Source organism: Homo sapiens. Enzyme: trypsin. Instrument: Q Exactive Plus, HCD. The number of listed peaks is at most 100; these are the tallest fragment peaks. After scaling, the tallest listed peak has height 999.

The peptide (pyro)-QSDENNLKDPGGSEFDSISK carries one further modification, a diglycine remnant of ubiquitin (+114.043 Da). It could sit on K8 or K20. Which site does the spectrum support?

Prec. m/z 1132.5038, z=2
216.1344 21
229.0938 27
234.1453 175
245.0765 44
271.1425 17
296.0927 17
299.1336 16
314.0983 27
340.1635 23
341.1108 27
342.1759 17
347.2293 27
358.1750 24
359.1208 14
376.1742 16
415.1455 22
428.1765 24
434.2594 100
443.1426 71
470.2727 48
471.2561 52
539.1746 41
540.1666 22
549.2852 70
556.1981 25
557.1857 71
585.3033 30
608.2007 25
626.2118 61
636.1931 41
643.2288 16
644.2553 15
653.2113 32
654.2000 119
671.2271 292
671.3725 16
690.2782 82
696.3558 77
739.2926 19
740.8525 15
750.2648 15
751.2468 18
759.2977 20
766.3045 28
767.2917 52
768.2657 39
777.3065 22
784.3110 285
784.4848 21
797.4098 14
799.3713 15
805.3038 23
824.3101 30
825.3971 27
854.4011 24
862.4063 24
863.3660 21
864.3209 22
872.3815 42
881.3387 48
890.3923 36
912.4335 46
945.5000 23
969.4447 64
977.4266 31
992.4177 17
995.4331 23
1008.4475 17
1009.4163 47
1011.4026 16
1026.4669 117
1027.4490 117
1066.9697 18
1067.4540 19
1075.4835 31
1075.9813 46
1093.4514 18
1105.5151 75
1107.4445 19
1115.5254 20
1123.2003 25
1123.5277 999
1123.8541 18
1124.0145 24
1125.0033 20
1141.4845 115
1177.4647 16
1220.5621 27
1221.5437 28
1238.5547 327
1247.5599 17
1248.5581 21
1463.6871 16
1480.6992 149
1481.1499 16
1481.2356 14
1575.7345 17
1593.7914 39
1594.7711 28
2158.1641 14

The site turns out to be K8: (pyro)-QSDENNLK(gg)DPGGSEFDSISK. On the basis of y2 at 234.1453, y11 at 1123.5277 and y12 at 1238.5547, the site that fits is K8, not K20.

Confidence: 0.99
Annotation: {"216.13": "y2-H2O", "229.09": "int(NN)", "234.15": "y2", "245.08": "int(DE)", "296.09": "b3-H2O", "299.13": "int(PGGS)", "314.10": "b3", "341.11": "int(DEN-H2O)", "342.18": "int(NNL)", "347.23": "y3", "358.18": "int(K(gg)D)", "359.12": "int(DEN)", "415.15": "a4", "428.18": "int(PGGSE)", "434.26": "y4", "443.14": "b4", "470.27": "int(NLK(gg))", "471.26": "int(LK(gg)D)", "539.17": "b5-H2O", "540.17": "b5-NH3", "549.29": "y5", "557.19": "b5", "585.30": "int(NLK(gg)D)", "643.23": "a6", "653.21": "b6-H2O", "654.20": "b6-NH3", "671.23": "b6", "696.36": "y6", "740.85": "y13²⁺", "766.30": "b7-H2O", "767.29": "b7-NH3", "784.31": "b7", "825.40": "y7", "854.40": "y15²⁺", "912.43": "y8", "969.44": "y9", "1008.45": "b8-H2O", "1009.42": "b8-NH3", "1026.47": "b8", "1105.52": "y11-H2O", "1123.53": "y11", "1141.48": "b9", "1220.56": "y12-H2O", "1221.54": "y12-NH3", "1238.55": "y12", "1463.69": "y13-NH3", "1480.70": "y13", "1593.79": "y14"}